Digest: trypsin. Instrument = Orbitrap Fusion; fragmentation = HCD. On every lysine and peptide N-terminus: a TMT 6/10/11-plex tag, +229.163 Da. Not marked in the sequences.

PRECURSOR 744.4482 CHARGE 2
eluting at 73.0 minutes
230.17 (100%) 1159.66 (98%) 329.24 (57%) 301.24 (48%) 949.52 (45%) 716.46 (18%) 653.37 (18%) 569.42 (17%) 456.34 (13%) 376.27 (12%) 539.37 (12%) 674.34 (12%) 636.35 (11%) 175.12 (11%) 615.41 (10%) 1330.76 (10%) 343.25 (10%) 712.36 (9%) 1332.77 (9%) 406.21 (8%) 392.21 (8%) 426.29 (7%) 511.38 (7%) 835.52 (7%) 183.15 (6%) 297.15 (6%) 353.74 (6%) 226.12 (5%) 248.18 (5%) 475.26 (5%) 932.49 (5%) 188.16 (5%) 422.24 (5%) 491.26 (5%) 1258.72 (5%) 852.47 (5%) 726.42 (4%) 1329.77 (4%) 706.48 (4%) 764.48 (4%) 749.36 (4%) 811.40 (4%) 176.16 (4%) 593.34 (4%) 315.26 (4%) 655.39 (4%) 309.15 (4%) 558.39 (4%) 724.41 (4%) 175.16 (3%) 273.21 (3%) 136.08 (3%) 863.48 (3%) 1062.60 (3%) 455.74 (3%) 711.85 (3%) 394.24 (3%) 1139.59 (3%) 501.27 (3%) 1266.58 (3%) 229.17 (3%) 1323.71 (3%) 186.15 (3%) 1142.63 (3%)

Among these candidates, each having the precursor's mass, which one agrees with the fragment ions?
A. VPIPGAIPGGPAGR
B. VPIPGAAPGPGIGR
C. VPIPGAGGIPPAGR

Option B, VPIPGAAPGPGIGR.

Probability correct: 99%
Fragment ions: 175.12 is y1; 226.12 is PGA internal; 230.17 is whole tag; 297.15 is PGAA internal; 301.24 is a1; 309.15 is PGPG internal; 329.24 is b1; 422.24 is PGPGI internal; 426.29 is b2; 475.26 is y11^2; 511.38 is a3; 539.37 is b3; 636.35 is y7-NH3; 653.37 is y7; 724.41 is y8; 764.48 is b6; 835.52 is b7; 852.47 is y10; 932.49 is y11-NH3; 949.52 is y11; 1062.60 is y12; 1142.63 is y13-NH3; 1159.66 is y13